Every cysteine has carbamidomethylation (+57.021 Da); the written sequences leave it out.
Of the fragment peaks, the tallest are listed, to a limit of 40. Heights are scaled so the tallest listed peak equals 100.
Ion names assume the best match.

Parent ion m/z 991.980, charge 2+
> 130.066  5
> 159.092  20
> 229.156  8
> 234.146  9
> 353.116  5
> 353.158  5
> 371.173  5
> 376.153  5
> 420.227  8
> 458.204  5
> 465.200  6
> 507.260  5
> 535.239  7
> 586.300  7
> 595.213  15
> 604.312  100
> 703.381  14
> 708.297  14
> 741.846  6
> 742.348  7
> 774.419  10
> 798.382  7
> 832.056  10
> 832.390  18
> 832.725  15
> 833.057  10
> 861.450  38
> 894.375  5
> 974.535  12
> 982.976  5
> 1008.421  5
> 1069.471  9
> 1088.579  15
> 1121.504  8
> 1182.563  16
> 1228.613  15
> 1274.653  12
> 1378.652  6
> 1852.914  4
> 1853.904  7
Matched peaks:
y(5)	604.312
y(8)	861.450
immonium W	159.092
y(10)	1088.579
y(6)	703.381
y(11)	1274.653
y(9)	974.535
y(7)	774.419
y(2)	234.146
y(3)	420.227
y(5)-18	586.300
y(4)	507.260
internal PSW	371.173
internal PSWS	458.204
Rank 1: EHSNQLWNISAVPSWSK [very likely]
Mods: none
Formula: C89H131N25O27
Calculated monoisotopic mass: 1981.9646 Da
Backbone bonds with an ion: 10 of 16
Protein: Serine/threonine-protein phosphatase 2A activator (PTPA, Q15257)
Organism: Homo sapiens
Observed mass: 1981.945 Da
Residues the ladder does not order: E1-L6, S16-K17

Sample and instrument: Taxonomy: Homo sapiens. The data were collected using HCD fragmentation.